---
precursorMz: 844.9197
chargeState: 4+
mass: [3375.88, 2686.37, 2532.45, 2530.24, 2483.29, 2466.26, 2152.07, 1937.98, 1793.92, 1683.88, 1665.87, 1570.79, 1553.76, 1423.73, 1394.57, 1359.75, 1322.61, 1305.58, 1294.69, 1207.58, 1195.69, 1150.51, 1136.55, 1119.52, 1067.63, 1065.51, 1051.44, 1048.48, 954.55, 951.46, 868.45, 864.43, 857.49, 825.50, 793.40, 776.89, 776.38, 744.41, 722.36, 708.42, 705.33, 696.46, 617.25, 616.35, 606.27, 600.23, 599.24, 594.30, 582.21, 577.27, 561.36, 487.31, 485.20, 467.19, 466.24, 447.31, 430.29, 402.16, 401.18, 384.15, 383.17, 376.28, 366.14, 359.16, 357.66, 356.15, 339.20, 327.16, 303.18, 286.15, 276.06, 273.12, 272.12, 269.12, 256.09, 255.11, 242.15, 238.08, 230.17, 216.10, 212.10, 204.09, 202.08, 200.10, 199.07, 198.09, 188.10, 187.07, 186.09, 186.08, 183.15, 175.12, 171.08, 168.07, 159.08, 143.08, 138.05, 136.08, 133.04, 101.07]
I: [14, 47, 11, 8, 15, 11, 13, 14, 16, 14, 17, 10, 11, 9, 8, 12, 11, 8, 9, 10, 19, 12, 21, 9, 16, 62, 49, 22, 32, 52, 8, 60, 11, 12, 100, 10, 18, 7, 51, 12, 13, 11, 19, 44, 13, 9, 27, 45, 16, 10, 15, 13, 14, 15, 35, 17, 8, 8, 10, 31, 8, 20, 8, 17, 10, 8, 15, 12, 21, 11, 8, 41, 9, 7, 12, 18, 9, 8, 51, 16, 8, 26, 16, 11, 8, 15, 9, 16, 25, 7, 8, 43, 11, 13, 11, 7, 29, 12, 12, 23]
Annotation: 175.12 is y1, 303.18 is y2, 466.24 is y3, 594.30 is y4, 722.36 is y5, 793.40 is y6, 864.43 is y7, 951.46 is y8, 1065.51 is y9, 1136.55 is y10, 1207.58 is y11, 1322.61 is y12, 216.10 is b2, 273.12 is b3, 401.18 is b4, 617.25 is b6, 1570.79 is b12, 1683.88 is b13, 286.15 is y2-NH3, 577.27 is y4-NH3, 705.33 is y5-NH3, 1048.48 is y9-NH3, 1119.52 is y10-NH3, 1305.58 is y12-NH3, 198.09 is b2-H2O, 199.07 is b2-NH3, 255.11 is b3-H2O, 256.09 is b3-NH3, 383.17 is b4-H2O, 384.15 is b4-NH3, 485.20 is b5-NH3, 599.24 is b6-H2O, 600.23 is b6-NH3, 1294.69 is b10-H2O, 1423.73 is b11-H2O, 1553.76 is b12-NH3, 776.89 is b12-H2O(2+), 1665.87 is b13-H2O, 1793.92 is b14-H2O, 1937.98 is b16-H2O, 2152.07 is b18-H2O, 101.07 is a1, 188.10 is a2, 143.08 is int(AA), 159.08 is int(SA), 186.09 is int(GQ), 187.07 is int(DA), 200.10 is int(AQ), 202.08 is int(NS), 242.15 is int(LQ), 272.12 is int(GVD), 339.20 is int(PLQ), 359.16 is int(SGVD), 402.16 is int(GQTD), 487.31 is int(K[TMT6plex]E), 616.35 is int(K[TMT6plex]EE), 696.46 is int(PLQK[TMT6plex]), 744.41 is int(QK[TMT6plex]EE), 825.50 is int(PLQK[TMT6plex]E), 954.55 is int(PLQK[TMT6plex]EE), 136.08 is Y immonium, 230.17 is cleaved tag
Proposed sequence: QSGQTDPLQK[TMT6plex]EELQSGVDAANSAAQQYQR
Confidence: 0.99
Runners-up: none found
Modified residues: a TMT 6/10/11-plex tag on K10
Elemental formula: C137[13C]4H227N42[15N]O53
Monoisotopic mass: 3375.6494 Da
Backbone bonds with an ion: 18 of 28
Source protein: Ras GTPase-activating-like protein IQGAP1 (IQGAP1, P46940)
Residues: 359-387
Organism: Homo sapiens
Neutral mass: 3375.650 Da
Order not fixed by the main ion series: Q1-S2, T5-D6, P7-E12, Q14-V17

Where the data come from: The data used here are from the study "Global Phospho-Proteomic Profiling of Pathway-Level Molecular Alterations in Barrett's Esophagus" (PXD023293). The specimen is from Homo sapiens. The sample: material: esophageal biopsy; multiplexed: Barrett's esophagus, paired adjacent normal and non-Barrett's control biopsies. Peptides were produced with trypsin as the protease. Spectrometer: Q Exactive HF-X. The peak lists were processed by MaxQuant, which moves fragments of known charge to their 1+ m/z.